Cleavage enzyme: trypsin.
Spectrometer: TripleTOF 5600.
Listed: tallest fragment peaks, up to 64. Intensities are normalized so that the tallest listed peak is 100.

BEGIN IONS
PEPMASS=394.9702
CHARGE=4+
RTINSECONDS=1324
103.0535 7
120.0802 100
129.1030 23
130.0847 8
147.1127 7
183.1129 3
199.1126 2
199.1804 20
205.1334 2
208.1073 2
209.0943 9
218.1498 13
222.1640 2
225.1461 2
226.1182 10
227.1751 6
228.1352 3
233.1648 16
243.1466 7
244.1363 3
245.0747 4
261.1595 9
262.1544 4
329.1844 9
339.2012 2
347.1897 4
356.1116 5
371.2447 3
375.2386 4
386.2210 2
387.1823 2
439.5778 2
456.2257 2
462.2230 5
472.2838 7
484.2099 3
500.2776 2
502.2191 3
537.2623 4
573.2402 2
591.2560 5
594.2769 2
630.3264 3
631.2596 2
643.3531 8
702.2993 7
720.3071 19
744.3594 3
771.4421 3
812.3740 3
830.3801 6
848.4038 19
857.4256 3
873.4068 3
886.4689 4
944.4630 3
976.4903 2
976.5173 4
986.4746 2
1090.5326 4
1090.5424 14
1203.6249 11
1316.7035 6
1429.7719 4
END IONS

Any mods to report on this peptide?
No modifications to list.

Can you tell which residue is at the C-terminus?
Lysine (K).

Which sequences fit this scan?
FLLINKKEEDEAK
Match confidence: secure

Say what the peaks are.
[(120.0802, "F immonium"), (129.1030, "y1-18"), (199.1804, "internal LL-28"), (720.3071, "y6"), (848.4038, "y7"), (233.1648, "a2"), (1090.5424, "y9"), (218.1498, "y2"), (1203.6249, "y10"), (329.1844, "y3-18"), (261.1595, "b2"), (130.0847, "y1-17"), (243.1466, "b2-18"), (147.1127, "y1"), (702.2993, "y6-18"), (830.3801, "y7-18"), (227.1751, "internal LL"), (1316.7035, "y11"), (591.2560, "y5"), (462.2230, "y4"), (1429.7719, "y12"), (537.2623, "y9-17^2"), (245.0747, "internal ED"), (347.1897, "y3"), (228.1352, "internal IN"), (976.4903, "y8"), (573.2402, "y5-18"), (439.5778, "y11^3")]

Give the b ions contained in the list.
b2.

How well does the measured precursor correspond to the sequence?
From the calculated m/z, 394.9700, an error of +0.6 ppm follows.

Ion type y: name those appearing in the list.
y1, y2, y3, y4, y5, y6, y7, y8, y9, y10, y11 and y12.